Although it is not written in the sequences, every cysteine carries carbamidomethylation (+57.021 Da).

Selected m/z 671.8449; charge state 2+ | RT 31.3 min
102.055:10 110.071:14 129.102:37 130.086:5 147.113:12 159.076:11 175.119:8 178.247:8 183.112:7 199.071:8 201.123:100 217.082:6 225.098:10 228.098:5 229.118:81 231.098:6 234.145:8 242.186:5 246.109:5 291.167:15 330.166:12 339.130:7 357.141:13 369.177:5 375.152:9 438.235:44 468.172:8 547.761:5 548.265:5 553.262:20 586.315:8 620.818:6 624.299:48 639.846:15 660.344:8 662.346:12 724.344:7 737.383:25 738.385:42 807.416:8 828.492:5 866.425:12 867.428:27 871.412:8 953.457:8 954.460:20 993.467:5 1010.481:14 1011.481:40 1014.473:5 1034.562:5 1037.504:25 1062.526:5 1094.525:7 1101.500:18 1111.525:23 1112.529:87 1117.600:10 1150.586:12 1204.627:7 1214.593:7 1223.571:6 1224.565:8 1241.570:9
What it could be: unidentified

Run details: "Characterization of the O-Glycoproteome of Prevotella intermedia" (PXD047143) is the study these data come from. Source organism: Prevotella intermedia ATCC 25611 = DSM 20706. The sample: strain: ATCC 25611. Proteins were proteolysed with trypsin. Instrument = Orbitrap Fusion Lumos.